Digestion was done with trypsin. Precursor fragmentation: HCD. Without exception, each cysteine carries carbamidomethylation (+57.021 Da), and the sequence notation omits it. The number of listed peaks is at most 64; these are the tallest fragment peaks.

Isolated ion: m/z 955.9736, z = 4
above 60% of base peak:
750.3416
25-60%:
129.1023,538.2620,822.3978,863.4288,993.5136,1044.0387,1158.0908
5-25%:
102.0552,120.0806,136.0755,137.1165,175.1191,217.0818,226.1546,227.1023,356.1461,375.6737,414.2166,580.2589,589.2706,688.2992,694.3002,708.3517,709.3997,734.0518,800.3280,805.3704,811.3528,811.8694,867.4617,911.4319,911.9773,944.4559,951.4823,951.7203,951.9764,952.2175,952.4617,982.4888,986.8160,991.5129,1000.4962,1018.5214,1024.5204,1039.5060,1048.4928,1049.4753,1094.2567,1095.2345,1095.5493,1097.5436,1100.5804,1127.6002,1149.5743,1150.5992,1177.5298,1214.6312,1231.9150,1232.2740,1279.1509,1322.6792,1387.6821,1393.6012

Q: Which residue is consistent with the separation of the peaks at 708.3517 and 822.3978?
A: Subtraction gives 114.0461, which matches the residue mass of asparagine (N) (114.0429).

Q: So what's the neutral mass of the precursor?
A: 3819.865 Da, which is the difference m/z − 1.00728 multiplied by 4.

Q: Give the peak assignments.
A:
y1 175.1191
y4 538.2620
y6 750.3416
y6^2 375.6737
y7 863.4288
y8 991.5129
y15^2 911.9773
y16^2 993.5136
y17^2 1044.0387
y18^2 1100.5804
y18^3 734.0518
y19^2 1158.0908
y20^2 1214.6312
y21^2 1279.1509
y22^2 1322.6792
y25^3 1000.4962
b2 226.1546
b4 414.2166
b6 708.3517
b7 822.3978
b9 1048.4928
b10 1177.5298
b10^2 589.2706
b12 1393.6012
b14^2 811.3528
b25^3 986.8160
b26^3 1024.5204
y19-NH3^2 1149.5743
b7-NH3 805.3704
b10-H2O^2 580.2589
b12-H2O^2 688.2992
p-NH3^4 951.7203
ES internal 217.0818
PE internal 227.1023
PEE internal 356.1461
PGMFFN internal 694.3002
immonium E 102.0552
immonium F 120.0806
immonium Y 136.0755
p-NH3^4 13C 951.9764

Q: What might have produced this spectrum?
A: KPGMFFNPEESELDLTYGNRYKNVKLPDAYER
ID confidence: confident